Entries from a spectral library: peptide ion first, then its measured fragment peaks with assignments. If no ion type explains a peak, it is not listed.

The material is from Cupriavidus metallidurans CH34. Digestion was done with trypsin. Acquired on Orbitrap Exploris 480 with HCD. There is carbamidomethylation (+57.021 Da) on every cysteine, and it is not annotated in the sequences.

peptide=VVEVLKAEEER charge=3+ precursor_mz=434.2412
1) 157.108,5 y1-H2O+
2) 158.092,11 y1-NH3+
3) 171.149,96 a2+
4) 175.119,42 y1+
5) 199.144,22 b2+
6) 304.161,29 y2+
7) 328.187,16 b3+
8) 372.680,8 y6-NH3++
9) 381.192,23 y6++
10) 437.735,19 y7++
11) 487.268,8 y8++
12) 542.786,14 y9-H2O++
13) 551.791,9 y9++
14) 562.244,20 y4+
15) 601.323,7 y10++
16) 633.284,100 y5+
17) 761.378,63 y6+
18) 874.463,44 y7+
19) 973.533,9 y8+
Assignment confidence: 99%